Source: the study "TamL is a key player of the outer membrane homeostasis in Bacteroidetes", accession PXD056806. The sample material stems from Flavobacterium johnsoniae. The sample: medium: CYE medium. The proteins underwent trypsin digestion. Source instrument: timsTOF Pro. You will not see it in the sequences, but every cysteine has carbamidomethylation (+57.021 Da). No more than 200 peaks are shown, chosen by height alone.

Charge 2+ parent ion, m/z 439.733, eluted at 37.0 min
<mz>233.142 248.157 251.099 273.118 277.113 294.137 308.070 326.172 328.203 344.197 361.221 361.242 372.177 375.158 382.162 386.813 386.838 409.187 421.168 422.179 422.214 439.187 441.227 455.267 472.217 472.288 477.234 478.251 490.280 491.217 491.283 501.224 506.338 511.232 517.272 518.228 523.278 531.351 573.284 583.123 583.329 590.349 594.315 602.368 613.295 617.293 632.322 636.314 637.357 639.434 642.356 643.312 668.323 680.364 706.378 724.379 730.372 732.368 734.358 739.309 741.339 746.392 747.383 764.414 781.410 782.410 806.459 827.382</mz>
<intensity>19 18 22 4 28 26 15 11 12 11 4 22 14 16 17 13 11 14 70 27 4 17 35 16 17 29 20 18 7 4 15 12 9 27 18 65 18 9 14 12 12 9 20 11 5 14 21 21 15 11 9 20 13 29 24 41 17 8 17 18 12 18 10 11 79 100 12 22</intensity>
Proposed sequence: PGSFELTK
Probability: 99%
Lower-ranked matches: nothing close
Modified residues: none; Theoretical neutral mass: 877.4545 Da; Explained intensity: 28%; Bonds covered: 7 of 7; Stretches of unproven order: none
Annotation: 248.157 -> y2, 361.242 -> y3, 490.280 -> y4, 637.357 -> y5, 724.379 -> y6, 781.410 -> y7, 518.228 -> b5, 732.368 -> b7, 706.378 -> y6-H2O, 613.295 -> b6-H2O, 421.168 -> int(GSFE), 477.234 -> int(SFEL)